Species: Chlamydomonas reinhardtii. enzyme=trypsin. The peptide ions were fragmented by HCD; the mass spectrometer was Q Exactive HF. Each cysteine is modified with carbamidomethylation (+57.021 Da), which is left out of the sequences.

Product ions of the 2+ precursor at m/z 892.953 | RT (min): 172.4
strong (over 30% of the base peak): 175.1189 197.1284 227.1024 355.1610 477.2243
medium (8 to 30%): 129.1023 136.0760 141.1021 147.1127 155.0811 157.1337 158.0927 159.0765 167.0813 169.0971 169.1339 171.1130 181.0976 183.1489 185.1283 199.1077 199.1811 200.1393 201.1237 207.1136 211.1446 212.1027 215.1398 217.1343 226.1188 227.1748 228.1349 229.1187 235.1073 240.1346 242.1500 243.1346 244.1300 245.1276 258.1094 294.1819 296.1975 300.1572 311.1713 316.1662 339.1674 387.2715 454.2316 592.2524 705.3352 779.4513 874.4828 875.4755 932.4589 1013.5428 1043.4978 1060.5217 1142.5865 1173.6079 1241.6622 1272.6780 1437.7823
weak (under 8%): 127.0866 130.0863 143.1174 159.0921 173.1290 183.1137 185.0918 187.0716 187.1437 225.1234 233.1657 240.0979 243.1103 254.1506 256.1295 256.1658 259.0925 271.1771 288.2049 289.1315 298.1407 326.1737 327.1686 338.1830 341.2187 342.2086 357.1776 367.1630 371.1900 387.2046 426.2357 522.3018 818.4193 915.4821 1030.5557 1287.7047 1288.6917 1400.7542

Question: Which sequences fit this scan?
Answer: ASPEQVLQNLLDGNMR (confidence 0.99)

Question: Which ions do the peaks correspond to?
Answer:
| m/z | ion |
|---|---|
| 158.09 | y1-NH3 |
| 159.08 | b2 |
| 175.12 | y1 |
| 228.13 | a3 |
| 256.13 | b3 |
| 289.13 | y2-NH3 |
| 339.17 | internal-EQV-H2O |
| 341.22 | internal-QVL |
| 355.16 | internal-PEQ |
| 357.18 | internal-EQV |
| 367.16 | b4-H2O |
| 454.23 | internal-PEQV |
| 477.22 | y4 |
| 592.25 | y5 |
| 705.34 | y6 |
| 818.42 | y7 |
| 932.46 | y8 |
| 1043.50 | y9-NH3 |
| 1060.52 | y9 |
| 1173.61 | y10 |
| 1272.68 | y11 |
Likely interfering peptide: AYLPVVESFGFTSVLR (2+, m/z 892.98): b2 235.11, y2 288.20, y3 387.27, y9 1013.54, y10 1142.59, y11 1241.66, y13 1437.78